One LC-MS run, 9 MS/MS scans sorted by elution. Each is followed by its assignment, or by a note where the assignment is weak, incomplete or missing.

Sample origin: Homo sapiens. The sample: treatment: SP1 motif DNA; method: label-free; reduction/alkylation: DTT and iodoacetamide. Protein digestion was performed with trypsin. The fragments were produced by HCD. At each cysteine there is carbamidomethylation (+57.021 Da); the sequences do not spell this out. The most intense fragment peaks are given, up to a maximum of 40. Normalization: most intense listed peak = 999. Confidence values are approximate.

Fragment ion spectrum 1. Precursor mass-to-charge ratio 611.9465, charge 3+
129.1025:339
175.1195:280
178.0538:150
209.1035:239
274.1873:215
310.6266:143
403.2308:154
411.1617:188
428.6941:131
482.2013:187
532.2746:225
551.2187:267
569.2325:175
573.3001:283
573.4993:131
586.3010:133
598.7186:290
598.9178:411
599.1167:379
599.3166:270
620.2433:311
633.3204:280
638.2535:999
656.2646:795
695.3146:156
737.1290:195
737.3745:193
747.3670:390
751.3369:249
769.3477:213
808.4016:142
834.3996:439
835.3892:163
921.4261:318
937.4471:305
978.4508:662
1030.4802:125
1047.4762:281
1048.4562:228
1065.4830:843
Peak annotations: 175.1195 -> y1 | 209.1035 -> b2 | 274.1873 -> y2 | 403.2308 -> y3 | 411.1617 -> b4 | 428.6941 -> b9^2 | 482.2013 -> b5 | 532.2746 -> y4 | 551.2187 -> b6-H2O | 569.2325 -> b6 | 633.3204 -> y5 | 638.2535 -> b7-H2O | 656.2646 -> b7 | 747.3670 -> y6 | 751.3369 -> b8-H2O | 769.3477 -> b8 | 834.3996 -> y7 | 921.4261 -> y8 | 978.4508 -> y9 | 1047.4762 -> y10-H2O | 1048.4562 -> y10-NH3 | 1065.4830 -> y10
Best hit: HASDASSISGSSNTEEVR, confident
Explained intensity: 65% | Protein match: Zinc finger and BTB domain-containing protein 24 (ZBTB24, O43167) | Neutral mass: 1832.818 Da

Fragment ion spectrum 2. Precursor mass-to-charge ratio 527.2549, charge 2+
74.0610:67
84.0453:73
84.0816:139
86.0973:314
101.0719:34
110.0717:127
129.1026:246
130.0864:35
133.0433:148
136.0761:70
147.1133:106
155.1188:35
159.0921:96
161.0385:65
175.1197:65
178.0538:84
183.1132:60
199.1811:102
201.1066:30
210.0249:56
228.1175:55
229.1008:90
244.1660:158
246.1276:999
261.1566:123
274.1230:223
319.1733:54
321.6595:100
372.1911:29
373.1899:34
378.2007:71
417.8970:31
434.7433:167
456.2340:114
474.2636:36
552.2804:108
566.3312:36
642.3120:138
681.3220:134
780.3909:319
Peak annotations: 84.0453 -> imm. E-H2O | 84.0816 -> imm. K-NH3 | 86.0973 -> imm. L/I | 101.0719 -> imm. Q | 129.1026 -> y1-H2O | 130.0864 -> y1-NH3 | 133.0433 -> a1 | 136.0761 -> imm. Y | 147.1133 -> y1 | 246.1276 -> a2 | 261.1566 -> y2 | 274.1230 -> b2 | 372.1911 -> y3-NH3 | 373.1899 -> b3 | 552.2804 -> y4 | 681.3220 -> y5 | 780.3909 -> y6
Best hit: CIVEYQNK, confident
Explained intensity: 63% | Protein match: SS18-like protein 2 (SS18L2, Q9UHA2) | Neutral mass: 1052.495 Da

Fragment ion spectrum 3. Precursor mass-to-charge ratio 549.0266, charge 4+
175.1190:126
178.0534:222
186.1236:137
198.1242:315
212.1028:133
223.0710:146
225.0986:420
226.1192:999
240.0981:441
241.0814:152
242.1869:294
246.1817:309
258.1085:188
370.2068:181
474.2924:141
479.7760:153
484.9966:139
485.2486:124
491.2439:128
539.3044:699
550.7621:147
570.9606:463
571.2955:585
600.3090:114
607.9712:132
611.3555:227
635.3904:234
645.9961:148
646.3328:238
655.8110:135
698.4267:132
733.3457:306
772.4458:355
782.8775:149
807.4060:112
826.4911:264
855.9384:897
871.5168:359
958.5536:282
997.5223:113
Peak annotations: 240.0981 -> b2-H2O | 241.0814 -> b2-NH3 | 246.1817 -> y2 | 258.1085 -> b2 | 370.2068 -> int. PSGK | 474.2924 -> y4 | 570.9606 -> y16^3 | 571.2955 -> y16^3 isotope | 611.3555 -> y5 | 645.9961 -> y18^3 | 646.3328 -> y18^3 isotope | 807.4060 -> y15^2 | 855.9384 -> y16^2 | 997.5223 -> y9
Best hit: EQPQPSGKQESGSEIHVEVK, probable
Explained intensity: 39% | Protein match: Proliferation marker protein Ki-67 (MKI67, P46013) | Neutral mass: 2192.077 Da

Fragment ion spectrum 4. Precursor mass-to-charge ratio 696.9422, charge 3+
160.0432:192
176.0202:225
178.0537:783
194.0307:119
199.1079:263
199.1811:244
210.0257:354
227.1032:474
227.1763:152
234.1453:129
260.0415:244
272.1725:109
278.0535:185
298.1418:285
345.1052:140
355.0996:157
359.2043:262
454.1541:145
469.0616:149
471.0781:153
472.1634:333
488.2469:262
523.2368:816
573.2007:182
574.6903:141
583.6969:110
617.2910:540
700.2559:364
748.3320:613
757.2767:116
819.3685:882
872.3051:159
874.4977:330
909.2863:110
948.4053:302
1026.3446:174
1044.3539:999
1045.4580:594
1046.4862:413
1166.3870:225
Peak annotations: 199.1079 -> int. PE-CO | 227.1032 -> int. PE | 272.1725 -> y2 | 298.1418 -> int. PEA | 345.1052 -> int. GDGD | 359.2043 -> y3 | 454.1541 -> b4-H2O | 472.1634 -> b4 | 488.2469 -> y4 | 523.2368 -> y9^2 | 573.2007 -> int. PMGDGD | 617.2910 -> y5 | 700.2559 -> b6 | 748.3320 -> y6 | 757.2767 -> b7 | 819.3685 -> y7 | 872.3051 -> b8 | 948.4053 -> y8 | 1026.3446 -> b10-H2O | 1044.3539 -> b10 | 1045.4580 -> y9
Best hit: HSCSPMGDGDPEAMEESPR, confident
Explained intensity: 64% | Protein match: Ubiquitin carboxyl-terminal hydrolase 36 (USP36, Q9P275) | Neutral mass: 2087.805 Da

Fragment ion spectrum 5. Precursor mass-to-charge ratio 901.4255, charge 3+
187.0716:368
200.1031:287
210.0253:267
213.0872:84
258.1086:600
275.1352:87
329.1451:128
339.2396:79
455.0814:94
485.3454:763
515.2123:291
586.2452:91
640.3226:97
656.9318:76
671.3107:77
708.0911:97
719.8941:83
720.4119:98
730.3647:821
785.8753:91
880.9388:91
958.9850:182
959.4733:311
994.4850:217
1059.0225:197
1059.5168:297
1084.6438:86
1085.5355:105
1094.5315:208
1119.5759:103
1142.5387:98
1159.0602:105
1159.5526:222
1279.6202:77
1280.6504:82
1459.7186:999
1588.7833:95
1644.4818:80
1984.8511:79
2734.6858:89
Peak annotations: 187.0716 -> b2 | 200.1031 -> int. AQ | 258.1086 -> b3 | 329.1451 -> int. AQE | 339.2396 -> int. PLK | 485.3454 -> y4 | 515.2123 -> b5 | 586.2452 -> b6 | 730.3647 -> y14^2 | 785.8753 -> y15-H2O^2 | 958.9850 -> y19^2 | 994.4850 -> y20^2 | 1059.0225 -> y21^2 | 1059.5168 -> y21^2 isotope | 1085.5355 -> y22-H2O^2 | 1094.5315 -> y22^2 | 1159.0602 -> y23^2 | 1159.5526 -> y23^2 isotope | 1459.7186 -> y14 | 1588.7833 -> y15
Best hit: DAAQEAEAGTGLEPGSN(deam)SGQCSVPLKK, possible; or DAAQEAEAGTGLEPGSNSGQ(deam)CSVPLKK, possible
Protein match: Aprataxin (APTX, Q7Z2E3) | Neutral mass: 2701.255 Da

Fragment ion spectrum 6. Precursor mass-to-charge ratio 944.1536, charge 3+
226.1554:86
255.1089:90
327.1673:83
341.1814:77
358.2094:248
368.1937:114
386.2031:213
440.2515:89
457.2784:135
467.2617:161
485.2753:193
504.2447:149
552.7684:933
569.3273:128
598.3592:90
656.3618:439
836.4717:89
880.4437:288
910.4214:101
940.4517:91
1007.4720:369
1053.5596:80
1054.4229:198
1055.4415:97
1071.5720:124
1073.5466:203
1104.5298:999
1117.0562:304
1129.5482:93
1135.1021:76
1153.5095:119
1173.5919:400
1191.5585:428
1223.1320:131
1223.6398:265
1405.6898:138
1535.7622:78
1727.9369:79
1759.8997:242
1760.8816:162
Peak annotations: 226.1554 -> int. PK | 255.1089 -> b4-H2O | 358.2094 -> a5 | 368.1937 -> b5-H2O | 386.2031 -> b5 | 457.2784 -> a6 | 467.2617 -> b6-H2O | 485.2753 -> b6 | 504.2447 -> y9^2 | 552.7684 -> y10^2 | 569.3273 -> int. PKETL | 598.3592 -> b7 | 656.3618 -> int. PKETLS | 880.4437 -> y16^2 | 910.4214 -> y8 | 1007.4720 -> y9 | 1053.5596 -> b12-H2O | 1071.5720 -> b12 | 1073.5466 -> y20^2 | 1104.5298 -> y10 | 1117.0562 -> y21^2 | 1173.5919 -> y22^2 | 1191.5585 -> y11 | 1223.1320 -> y23^2 | 1223.6398 -> y23^2 isotope | 1405.6898 -> y13 | 1759.8997 -> y16
Best hit: AGSGLVLSGSEIPKETLSPPGNGCAIYR, probable
Explained intensity: 84% | Protein match: BCL-6 corepressor (BCOR, Q6W2J9) | Neutral mass: 2829.439 Da

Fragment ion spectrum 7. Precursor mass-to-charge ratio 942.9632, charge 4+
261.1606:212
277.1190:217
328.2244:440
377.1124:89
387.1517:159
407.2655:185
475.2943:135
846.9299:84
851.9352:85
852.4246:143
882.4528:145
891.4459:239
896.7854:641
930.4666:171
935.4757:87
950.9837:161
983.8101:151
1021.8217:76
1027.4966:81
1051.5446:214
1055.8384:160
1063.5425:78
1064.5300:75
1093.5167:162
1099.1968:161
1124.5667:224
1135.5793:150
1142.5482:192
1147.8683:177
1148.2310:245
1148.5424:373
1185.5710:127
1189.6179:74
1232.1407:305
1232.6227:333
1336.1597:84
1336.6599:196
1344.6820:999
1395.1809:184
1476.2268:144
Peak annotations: 261.1606 -> int. IF | 277.1190 -> int. FE | 328.2244 -> b3 | 377.1124 -> int. SEC | 387.1517 -> int. QEE | 407.2655 -> y3 | 475.2943 -> b4 | 846.9299 -> y15^2 | 882.4528 -> y16^2 | 896.7854 -> y24^3 | 930.4666 -> y25^3 | 935.4757 -> y8 | 950.9837 -> y17^2 | 983.8101 -> y26^3 | 1055.8384 -> y28^3 | 1063.5425 -> y9 | 1124.5667 -> y20^2 | 1147.8683 -> y30^3 | 1185.5710 -> y31^3 | 1336.1597 -> y24-NH3^2 | 1336.6599 -> y24-NH3^2 isotope | 1344.6820 -> y24^2 | 1395.1809 -> y25^2
Best hit: TLIFESECTPQSQFSIHASSNVNKQEENGVFIK, probable
Explained intensity: 63% | Protein match: tRNA (guanine(27)-N(2))-dimethyltransferase (TRMT1L, Q7Z2T5) | Neutral mass: 3767.824 Da

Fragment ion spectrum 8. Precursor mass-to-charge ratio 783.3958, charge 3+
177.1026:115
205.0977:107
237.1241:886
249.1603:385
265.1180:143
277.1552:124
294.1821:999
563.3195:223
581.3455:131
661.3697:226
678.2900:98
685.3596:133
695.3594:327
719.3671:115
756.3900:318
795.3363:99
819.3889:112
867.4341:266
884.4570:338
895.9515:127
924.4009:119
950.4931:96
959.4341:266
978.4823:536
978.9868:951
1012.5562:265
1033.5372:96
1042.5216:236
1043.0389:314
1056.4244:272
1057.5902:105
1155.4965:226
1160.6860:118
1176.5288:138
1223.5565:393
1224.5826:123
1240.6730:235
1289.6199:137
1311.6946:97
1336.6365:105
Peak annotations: 237.1241 -> a2 | 265.1180 -> b2 | 277.1552 -> y2-NH3 | 294.1821 -> y2 | 563.3195 -> y9^2 | 685.3596 -> y5 | 695.3594 -> y18^3 | 756.3900 -> y6 | 795.3363 -> b7 | 867.4341 -> y7-NH3 | 884.4570 -> y7 | 924.4009 -> b8 | 978.4823 -> y17^2 | 978.9868 -> y17^2 isotope | 1012.5562 -> y8 | 1033.5372 -> y18-H2O^2 | 1042.5216 -> y18^2 | 1223.5565 -> b11 | 1240.6730 -> y10 | 1311.6946 -> y11 | 1336.6365 -> b12
Best hit: TYKGSEEELADIKQAYLDFK, confident
Explained intensity: 68% | Protein match: DnaJ homolog subfamily C member 9 (DNAJC9, Q8WXX5) | Neutral mass: 2347.166 Da

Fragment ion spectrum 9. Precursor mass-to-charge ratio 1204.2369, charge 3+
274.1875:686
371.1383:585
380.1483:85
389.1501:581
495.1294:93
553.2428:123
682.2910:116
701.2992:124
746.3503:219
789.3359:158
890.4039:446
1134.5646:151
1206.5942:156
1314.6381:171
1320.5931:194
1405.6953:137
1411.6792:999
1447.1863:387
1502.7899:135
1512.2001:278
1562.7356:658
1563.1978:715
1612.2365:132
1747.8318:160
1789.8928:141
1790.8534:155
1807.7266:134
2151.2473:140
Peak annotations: 274.1875 -> y2 | 371.1383 -> b3-H2O | 389.1501 -> b3 | 746.3503 -> y6 | 890.4039 -> y8 | 1320.5931 -> y12 | 1411.6792 -> y27^2 | 1447.1863 -> y28^2
Best hit: EMQVTEAPVTQEAVNGHGALEVDMALGSPEMDVR, possible
Neutral mass: 3609.689 Da